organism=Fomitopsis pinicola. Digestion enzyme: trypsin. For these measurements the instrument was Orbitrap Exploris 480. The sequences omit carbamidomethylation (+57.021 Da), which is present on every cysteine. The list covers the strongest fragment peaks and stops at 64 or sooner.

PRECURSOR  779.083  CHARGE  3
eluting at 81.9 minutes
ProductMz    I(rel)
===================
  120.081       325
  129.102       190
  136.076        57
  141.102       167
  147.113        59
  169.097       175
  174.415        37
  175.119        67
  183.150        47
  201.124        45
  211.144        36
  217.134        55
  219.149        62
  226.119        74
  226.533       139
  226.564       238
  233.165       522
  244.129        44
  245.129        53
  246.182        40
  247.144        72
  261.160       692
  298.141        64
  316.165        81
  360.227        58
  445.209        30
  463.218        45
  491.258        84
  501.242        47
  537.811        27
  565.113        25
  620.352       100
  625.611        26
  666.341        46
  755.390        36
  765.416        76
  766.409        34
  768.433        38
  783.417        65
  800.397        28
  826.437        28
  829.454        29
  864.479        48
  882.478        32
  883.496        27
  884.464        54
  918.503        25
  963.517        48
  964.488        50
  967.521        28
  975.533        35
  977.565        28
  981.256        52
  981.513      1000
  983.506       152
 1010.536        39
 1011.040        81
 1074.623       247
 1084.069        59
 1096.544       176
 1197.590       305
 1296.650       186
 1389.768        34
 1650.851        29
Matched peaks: 147.113 [y1 +K]; 246.182 [y2 +V]; 666.341 [y5 +QYE]; 765.416 [y6 +V]; 864.479 [y7 +V]; 977.565 [y8 +L]; 1074.623 [y9 +P]; 537.811 [y9 2+]; 768.433 [y13 2+]; 1650.851 [y14 +D]; 882.478 [y15 2+ +I]; 1010.536 [y18 2+ +ANA]; 1084.069 [y19 2+ +F]; 169.097 [b2 +AP]; 316.165 [b3 +F]; 501.242 [b5 +AN]; 800.397 [b8 +AID]; 129.102 [y1-H2O]; 826.437 [b16-H2O 2+]; 141.102 [a2]; 120.081 [immonium F]; 136.076 [immonium Y]; 1011.040 [y18 2+ isotope]
Rank 1: APFANAIDFADKPLVVQYEVK (high)
Modified residues: none
Calculated mass: 2334.2260 Da
Share of listed intensity explained: 28%
Cleavages seen: 13 of 20
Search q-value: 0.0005
Observed mass: 2334.227 Da